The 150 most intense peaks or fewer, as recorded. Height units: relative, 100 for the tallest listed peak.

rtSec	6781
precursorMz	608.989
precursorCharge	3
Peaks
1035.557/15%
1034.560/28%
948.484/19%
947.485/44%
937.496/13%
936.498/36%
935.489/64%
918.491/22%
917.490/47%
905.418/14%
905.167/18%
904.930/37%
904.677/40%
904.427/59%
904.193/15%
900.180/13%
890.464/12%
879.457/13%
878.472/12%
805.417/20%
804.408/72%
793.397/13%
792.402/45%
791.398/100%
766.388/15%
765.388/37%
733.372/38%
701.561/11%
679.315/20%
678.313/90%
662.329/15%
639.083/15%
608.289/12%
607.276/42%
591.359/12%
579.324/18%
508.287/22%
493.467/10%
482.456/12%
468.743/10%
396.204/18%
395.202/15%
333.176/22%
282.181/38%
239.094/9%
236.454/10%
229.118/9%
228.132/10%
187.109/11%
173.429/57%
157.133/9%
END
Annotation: 187.11 -> b2, 228.13 -> internal GLG, 333.18 -> y3, 395.20 -> b4, 396.20 -> y7^2, 508.29 -> b5, 579.32 -> b6, 607.28 -> y5, 678.31 -> y6, 679.32 -> y6 13C, 765.39 -> b8, 766.39 -> b8 13C, 791.40 -> y7, 792.40 -> y7 13C, 878.47 -> b9, 890.46 -> y8, 917.49 -> b10-18, 918.49 -> b10-18 13C, 935.49 -> b10, 936.50 -> b10 13C, 937.50 -> b10 13C2, 947.49 -> y9, 948.48 -> y9 13C, 1034.56 -> b11, 1035.56 -> b11 13C
Putative peptide: VSHALAEGLGVIAC(cm)IGEK
How sure: 99%
Not ruled out: nothing close
Molecular formula: C79H133N21O26S | Intensity explained: 57% | Bond coverage: 11 of 17 | Protein's organism: Mus musculus | Residues the ladder does not order: V1-S2, H3-A4, E7-G8, C14-I15, G16-K18

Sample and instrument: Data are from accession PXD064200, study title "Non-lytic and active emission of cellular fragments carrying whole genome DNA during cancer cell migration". Derived from Mus musculus. The protease used was trypsin. The mass spectrometer was Orbitrap Fusion.